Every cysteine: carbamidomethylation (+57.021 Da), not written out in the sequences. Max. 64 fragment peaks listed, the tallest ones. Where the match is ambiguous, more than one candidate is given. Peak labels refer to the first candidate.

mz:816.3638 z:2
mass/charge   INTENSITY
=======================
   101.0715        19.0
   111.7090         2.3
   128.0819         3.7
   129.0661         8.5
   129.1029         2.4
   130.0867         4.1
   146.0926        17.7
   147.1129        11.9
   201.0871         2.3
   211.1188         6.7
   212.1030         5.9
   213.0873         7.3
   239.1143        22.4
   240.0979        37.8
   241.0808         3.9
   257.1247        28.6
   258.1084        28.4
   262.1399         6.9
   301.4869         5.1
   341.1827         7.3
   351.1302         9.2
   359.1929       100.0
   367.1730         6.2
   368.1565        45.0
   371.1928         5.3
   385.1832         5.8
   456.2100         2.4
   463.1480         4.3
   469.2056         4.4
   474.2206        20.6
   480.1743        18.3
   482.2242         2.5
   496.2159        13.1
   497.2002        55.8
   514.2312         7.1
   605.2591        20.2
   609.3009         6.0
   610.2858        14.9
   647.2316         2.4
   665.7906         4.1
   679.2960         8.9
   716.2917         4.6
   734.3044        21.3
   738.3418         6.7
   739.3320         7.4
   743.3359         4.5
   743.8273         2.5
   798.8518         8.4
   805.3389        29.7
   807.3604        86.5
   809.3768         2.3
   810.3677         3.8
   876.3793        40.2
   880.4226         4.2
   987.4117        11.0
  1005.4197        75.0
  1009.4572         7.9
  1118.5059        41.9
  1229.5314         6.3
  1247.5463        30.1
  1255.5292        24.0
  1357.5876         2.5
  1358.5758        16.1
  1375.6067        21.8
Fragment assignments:
  101.07 a1
  129.10 y1-H2O
  130.09 y1-NH3
  147.11 y1
  201.09 int(EA)
  213.09 int(DP)
  239.11 b2-H2O
  240.10 b2-NH3
  257.12 b2
  258.11 int(QE)
  262.14 y2
  341.18 y3-H2O
  359.19 y3
  367.17 b3-H2O
  368.16 b3-NH3
  371.19 int(QEI)
  385.18 b3
  456.21 y4-H2O
  474.22 y4
  496.22 b4-H2O
  497.20 b4-NH3
  514.23 b4
  605.26 y5
  609.30 b5-H2O
  610.29 b5-NH3
  679.30 y12-H2O 2+
  716.29 y6-H2O
  734.30 y6
  738.34 b6-H2O
  739.33 b6-NH3
  743.34 y13-H2O 2+
  743.83 y13-NH3 2+
  805.34 y7
  807.36 precursor-H2O 2+
  809.38 b7-H2O
  810.37 b7-NH3
  876.38 y8
  880.42 b8-H2O
  987.41 y9-H2O
  1005.42 y9
  1009.46 b9-H2O
  1118.51 y10
  1229.53 y11-H2O
  1247.55 y11
  1255.53 b11-H2O
  1357.59 y12-H2O
  1358.58 y12-NH3
  1375.61 y12
Possible identities:
  QQQEIEAAEMDPDK, confident, 99%
Mass error: -0.9 ppm | Explained intensity: 90% | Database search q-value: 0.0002 | Taxon: Gallus gallus | Residues the ladder does not order: none

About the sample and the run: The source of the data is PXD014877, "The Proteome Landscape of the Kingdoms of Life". Conditions of this sample: organism: Gallus gallus; fraction: high-pH fraction 7. The proteins were cleaved with trypsin. MS2 spectra: HCD, acquired on Q Exactive.